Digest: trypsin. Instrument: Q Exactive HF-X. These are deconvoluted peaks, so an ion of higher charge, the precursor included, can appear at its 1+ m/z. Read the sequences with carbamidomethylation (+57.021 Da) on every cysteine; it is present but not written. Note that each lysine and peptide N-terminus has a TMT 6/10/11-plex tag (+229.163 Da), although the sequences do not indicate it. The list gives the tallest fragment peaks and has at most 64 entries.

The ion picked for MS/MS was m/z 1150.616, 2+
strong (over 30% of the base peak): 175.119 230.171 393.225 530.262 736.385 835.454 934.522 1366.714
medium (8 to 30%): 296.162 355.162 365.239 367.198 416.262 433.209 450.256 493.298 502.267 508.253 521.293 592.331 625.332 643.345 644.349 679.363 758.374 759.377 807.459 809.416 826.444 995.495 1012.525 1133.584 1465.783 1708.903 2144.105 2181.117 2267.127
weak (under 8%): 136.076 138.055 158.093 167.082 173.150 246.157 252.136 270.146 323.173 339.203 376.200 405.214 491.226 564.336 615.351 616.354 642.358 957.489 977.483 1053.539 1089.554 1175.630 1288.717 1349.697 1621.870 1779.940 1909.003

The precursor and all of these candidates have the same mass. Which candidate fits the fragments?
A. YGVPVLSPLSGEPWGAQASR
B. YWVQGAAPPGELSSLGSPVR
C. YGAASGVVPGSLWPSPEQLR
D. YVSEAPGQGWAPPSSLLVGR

C (YGAASGVVPGSLWPSPEQLR). For the b and y ions, the match counts are 2 for A, 2 for B, 19 for C and 1 for D.

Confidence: 0.99
Assignments: 136.08 -> imm(Y), 158.09 -> y1-17, 175.12 -> y1, 230.17 -> tag ion, 355.16 -> int(PEQ), 365.24 -> a1, 416.26 -> y3, 450.26 -> b2, 493.30 -> a3, 521.29 -> b3, 564.34 -> a4, 592.33 -> b4, 625.33 -> y5-17, 642.36 -> y5, 679.36 -> b5, 736.39 -> b6, 807.46 -> a7, 809.42 -> y7-17, 826.44 -> y7, 835.45 -> b7, 934.52 -> b8, 995.50 -> y8-17, 1012.53 -> y8, 1175.63 -> b11, 1288.72 -> b12, 1349.70 -> y12-17, 1366.71 -> y12, 1465.78 -> y13, 1621.87 -> y15, 1708.90 -> y16, 1779.94 -> y17